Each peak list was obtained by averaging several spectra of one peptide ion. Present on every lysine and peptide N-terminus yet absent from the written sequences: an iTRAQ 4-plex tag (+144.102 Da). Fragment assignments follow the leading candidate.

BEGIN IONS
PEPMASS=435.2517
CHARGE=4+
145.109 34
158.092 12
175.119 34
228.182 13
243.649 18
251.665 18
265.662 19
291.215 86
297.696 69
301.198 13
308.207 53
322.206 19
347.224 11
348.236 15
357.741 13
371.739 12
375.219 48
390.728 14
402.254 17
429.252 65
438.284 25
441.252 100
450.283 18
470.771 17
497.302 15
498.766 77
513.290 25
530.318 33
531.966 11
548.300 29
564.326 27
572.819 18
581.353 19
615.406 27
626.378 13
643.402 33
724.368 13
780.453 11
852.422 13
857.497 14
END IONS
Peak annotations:
175.119,y1 +R
297.696,y3++ +KF
780.453,y5 +AD
390.728,y5++
441.252,y6++ +T
498.766,y7++ +D
548.300,y8++ +V
530.318,b3 +RTQ
265.662,b3++
643.402,b4 +L
322.206,b4++
371.739,b5++ +V
857.497,b6 +D
429.252,b6++
158.092,y1-NH3
513.290,b3-NH3
626.378,b4-NH3
470.771,b7-H2O++
615.406,a4
145.109,cleaved tag
Likeliest peptide: RTQLVDTADKFR (prob. 99%)
Modifications: only the fixed ones
Molecular formula: C70[13C]6H128N22[15N]2O22

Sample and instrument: Sample origin: Plasmodium falciparum. For these spectra the fragmentation method was HCD.